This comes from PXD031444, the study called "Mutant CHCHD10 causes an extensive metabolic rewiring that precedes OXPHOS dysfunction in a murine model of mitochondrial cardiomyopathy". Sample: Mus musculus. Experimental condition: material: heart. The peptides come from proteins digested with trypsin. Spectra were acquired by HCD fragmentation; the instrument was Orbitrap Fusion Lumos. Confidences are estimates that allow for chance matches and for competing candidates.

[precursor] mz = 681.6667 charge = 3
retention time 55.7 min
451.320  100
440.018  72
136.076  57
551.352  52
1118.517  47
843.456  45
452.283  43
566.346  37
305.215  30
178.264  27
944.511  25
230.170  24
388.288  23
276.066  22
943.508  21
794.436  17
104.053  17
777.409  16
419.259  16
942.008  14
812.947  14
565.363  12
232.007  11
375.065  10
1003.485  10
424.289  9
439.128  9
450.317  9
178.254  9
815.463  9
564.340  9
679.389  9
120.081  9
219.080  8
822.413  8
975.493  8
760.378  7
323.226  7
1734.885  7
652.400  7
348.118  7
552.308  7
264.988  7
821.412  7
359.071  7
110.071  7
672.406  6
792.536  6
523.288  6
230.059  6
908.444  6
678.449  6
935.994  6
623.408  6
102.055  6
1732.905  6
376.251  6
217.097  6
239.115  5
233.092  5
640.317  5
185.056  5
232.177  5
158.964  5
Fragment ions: 451.320: y1 +K(+304.21) | 566.346: y2 +D | 794.436: y4 +NN | 452.283: b1 +(+304.21)-F | 551.352: b2 +V | 843.456: b4 +EY | 1003.485: b5 +C(+57.02) | 1118.517: b6 +D | 777.409: y4-NH3 | 908.444: y5-NH3 | 424.289: a1 | 652.400: a3 | 815.463: a4 | 975.493: a5 | 276.066: internal-C(+57.02)D | 439.128: internal-YC(+57.02)D | 102.055: imm(E) | 104.053: imm(M) | 120.081: imm(F) | 136.076: imm(Y) | 305.215: tag ion
Best hit: (+304.21)-FVEYC(+57.02)DMNNDK(+304.21), very strong
Mods: a TMTpro tag on the N-terminus, carbamidomethylation on C5 and a TMTpro tag on K11
Mass error: +2.4 ppm
Matched intensity: 54%
Bond coverage: 8 of 10
Species: Mus musculus
Order taken from the database: E3-Y4